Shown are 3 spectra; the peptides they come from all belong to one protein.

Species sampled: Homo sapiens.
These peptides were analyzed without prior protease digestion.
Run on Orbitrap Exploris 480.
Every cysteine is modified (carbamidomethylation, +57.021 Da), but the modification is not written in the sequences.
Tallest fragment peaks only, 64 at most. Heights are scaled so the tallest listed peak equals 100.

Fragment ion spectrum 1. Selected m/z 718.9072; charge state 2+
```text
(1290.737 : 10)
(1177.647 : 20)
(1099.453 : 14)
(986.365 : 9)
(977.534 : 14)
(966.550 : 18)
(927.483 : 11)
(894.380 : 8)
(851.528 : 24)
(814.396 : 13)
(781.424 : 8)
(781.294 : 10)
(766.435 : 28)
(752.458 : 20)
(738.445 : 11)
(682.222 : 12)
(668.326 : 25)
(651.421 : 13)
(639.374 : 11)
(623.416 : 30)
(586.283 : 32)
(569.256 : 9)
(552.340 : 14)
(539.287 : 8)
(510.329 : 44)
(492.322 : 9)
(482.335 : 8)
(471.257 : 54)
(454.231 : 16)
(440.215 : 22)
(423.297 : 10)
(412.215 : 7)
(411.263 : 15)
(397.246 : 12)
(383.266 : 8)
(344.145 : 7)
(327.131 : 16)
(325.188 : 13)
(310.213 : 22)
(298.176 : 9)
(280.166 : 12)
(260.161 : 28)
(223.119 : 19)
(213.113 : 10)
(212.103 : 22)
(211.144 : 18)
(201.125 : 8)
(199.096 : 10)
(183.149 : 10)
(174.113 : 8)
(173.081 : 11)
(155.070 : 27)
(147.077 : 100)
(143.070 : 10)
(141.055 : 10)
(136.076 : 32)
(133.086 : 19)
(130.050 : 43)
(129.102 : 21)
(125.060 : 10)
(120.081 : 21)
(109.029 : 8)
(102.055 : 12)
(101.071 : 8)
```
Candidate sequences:
* LSPLVLEVDPNIQ, near certain
Labelled peaks: y1 (147.077), y4 (471.257), b5 (510.329), y1-NH3 (130.050), y5 (586.283), b6 (623.416), y2 (260.161), y6-NH3 (668.326), b8 (851.528), int. PN (212.103), int. DPNI (440.215), int. PLV (310.213), b11 (1177.647), b7 (752.458), b9 (966.550), int. PL (211.144), y4-NH3 (454.231), int. DPN (327.131), b4 (411.263), int. PLVLE (552.340), y7 (814.396), int. PNI (325.188), Imm-E (102.055), int. SPLV (397.246), b3-H2O (280.166), y8 (927.483), int. PL-CO (183.149), b12 (1290.737), int. PLVL (423.297), b3 (298.176), y5-NH3 (569.256), b5-H2O (492.322), b2 (201.125), a4 (383.266), a5 (482.335), Imm-Q (101.071), int. EVD (344.145)

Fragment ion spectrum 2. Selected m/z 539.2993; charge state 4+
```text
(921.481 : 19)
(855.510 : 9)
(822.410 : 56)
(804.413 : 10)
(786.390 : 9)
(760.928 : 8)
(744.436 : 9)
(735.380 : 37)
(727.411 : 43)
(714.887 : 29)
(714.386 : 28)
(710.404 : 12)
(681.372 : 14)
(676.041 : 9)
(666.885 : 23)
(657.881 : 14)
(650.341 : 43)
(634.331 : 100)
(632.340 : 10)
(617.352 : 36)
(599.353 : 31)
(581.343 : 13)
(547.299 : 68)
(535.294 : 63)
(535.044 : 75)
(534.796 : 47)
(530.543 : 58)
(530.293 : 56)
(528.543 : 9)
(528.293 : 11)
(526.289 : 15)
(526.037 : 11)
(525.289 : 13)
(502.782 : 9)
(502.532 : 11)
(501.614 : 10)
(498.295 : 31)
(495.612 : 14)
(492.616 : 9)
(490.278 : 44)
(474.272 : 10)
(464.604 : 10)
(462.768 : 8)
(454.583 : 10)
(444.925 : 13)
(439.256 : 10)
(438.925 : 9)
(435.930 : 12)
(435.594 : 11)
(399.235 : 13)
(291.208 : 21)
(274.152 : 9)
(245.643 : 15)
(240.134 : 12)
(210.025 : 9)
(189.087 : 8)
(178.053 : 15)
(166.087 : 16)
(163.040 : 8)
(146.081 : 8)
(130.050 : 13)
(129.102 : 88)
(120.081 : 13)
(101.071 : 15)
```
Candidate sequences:
* (ac)-SIRVTQKSYKVSTSGPRAF, near certain
Labelled peaks: y6 (634.331), parent-NH3++++ (535.044), y5 (547.299), parent-NH3++++ iso1 (535.294), y8 (822.410), parent-H2O++++ (534.796), y4 (490.278), b6 (727.411), y12++ (650.341), y7 (735.380), b10++ (617.352), b5 (599.353), y13++ iso1 (714.887), y13++ (714.386), b11++ (666.885), y9 (921.481), y1 (166.087), y4++ (245.643), Imm-Q (101.071), b11-H2O++ (657.881), b5-H2O (581.343), b3 (399.235), b11+++ (444.925), y10++ (525.289), Imm-F (120.081), b1 (130.050), b12++ (710.404), b7 (855.510), y5++ (274.152), int. ST (189.087), b8-H2O++ (462.768), b13++ (760.928)

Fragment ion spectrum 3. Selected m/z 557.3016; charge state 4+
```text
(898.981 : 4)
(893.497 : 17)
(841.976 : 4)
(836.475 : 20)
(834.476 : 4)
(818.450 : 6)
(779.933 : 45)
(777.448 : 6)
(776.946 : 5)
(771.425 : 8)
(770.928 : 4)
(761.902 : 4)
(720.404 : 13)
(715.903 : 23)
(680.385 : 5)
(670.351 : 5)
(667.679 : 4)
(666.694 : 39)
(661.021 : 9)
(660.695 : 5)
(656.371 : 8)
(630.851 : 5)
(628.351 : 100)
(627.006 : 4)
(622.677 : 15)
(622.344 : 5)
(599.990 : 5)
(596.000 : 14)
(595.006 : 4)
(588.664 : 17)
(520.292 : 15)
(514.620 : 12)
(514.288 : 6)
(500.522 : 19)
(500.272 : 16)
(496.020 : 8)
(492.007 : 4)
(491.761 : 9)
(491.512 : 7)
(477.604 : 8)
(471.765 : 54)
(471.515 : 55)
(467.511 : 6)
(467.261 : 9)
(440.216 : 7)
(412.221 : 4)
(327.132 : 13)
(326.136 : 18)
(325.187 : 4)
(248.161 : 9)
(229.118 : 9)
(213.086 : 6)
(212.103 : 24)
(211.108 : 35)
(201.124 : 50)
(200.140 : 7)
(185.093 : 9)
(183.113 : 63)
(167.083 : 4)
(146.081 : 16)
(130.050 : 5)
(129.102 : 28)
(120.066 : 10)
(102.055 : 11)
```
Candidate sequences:
* EVDPNIQAVRTQEKEQIKT, near certain
Labelled peaks: y16+++ (628.351), y16++++ (471.515), y16++++ iso1 (471.765), a2 (201.124), y13++ (779.933), y17+++ (666.694), b2-H2O (211.108), int. PN (212.103), y12++ (715.903), y14++ (836.475), y17++++ iso1 (500.522), b3-H2O (326.136), y15++ (893.497), y17++++ (500.272), y13+++ (520.292), y15+++ (596.000), int. DPN (327.132), a1 (102.055), y1 (120.066), b2 (229.118), y2 (248.161), int. DP-CO (185.093), y12+++ (477.604), y13-NH3++ (771.425), int. DPNI (440.216), int. DP (213.086), y10++ (630.851), y11++ (680.385), int. PNI (325.187), y13-H2O++ (770.928)

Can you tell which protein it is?
Keratin, type II cytoskeletal 8 (KRT8, P05787).

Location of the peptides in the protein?
SIRVTQKSYKVSTSGPRAF (2-20), LSPLVLEVDPNIQ (73-85), EVDPNIQAVRTQEKEQIKT (79-97).

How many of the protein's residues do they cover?
The peptides include 44 of the 483 residues of the protein (9%).